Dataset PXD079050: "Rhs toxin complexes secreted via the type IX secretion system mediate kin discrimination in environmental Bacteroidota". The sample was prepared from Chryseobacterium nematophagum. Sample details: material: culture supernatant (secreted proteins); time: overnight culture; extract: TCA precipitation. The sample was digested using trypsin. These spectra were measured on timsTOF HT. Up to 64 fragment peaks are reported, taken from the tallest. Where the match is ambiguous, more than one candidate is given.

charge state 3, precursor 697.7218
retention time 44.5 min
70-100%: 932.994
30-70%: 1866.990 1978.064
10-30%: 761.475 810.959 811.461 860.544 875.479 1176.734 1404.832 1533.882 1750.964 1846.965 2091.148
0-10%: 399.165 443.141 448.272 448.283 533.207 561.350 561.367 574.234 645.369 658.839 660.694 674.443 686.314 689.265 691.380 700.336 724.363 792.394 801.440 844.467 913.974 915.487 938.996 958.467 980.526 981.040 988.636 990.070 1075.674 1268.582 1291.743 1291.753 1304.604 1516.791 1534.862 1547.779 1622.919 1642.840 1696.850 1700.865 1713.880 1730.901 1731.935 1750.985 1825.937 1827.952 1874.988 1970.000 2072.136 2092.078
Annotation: 448.272 -> y4+, 561.367 -> y5+, 674.443 -> y6+, 761.475 -> y7+, 810.959 -> y15++, 811.461 -> y15++ isotope, 860.544 -> y8+, 875.479 -> y16++, 932.994 -> y17++, 980.526 -> y18-H2O++, 988.636 -> y9+, 1075.674 -> y10+, 1176.734 -> y11+, 1291.743 -> y12+, 1404.832 -> y13+, 1533.882 -> y14+, 1731.935 -> y16-H2O+, 1827.952 -> b17-H2O+, 1846.965 -> y17-H2O+, 1978.064 -> y18+, 2091.148 -> prec+
Peptide: IIDESQ(+0.98)LDTSKVSILTTVK (very strong)
Modified residues: deamidation on Q6 | Chemical formula: C91H159N21O34 | Calculated mass: 2090.1358 Da | Cleavages seen: 15 of 18 | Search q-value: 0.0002 | Organism: Chryseobacterium nematophagum | Observed mass: 2090.144 Da | Residues the ladder does not order: T16-K19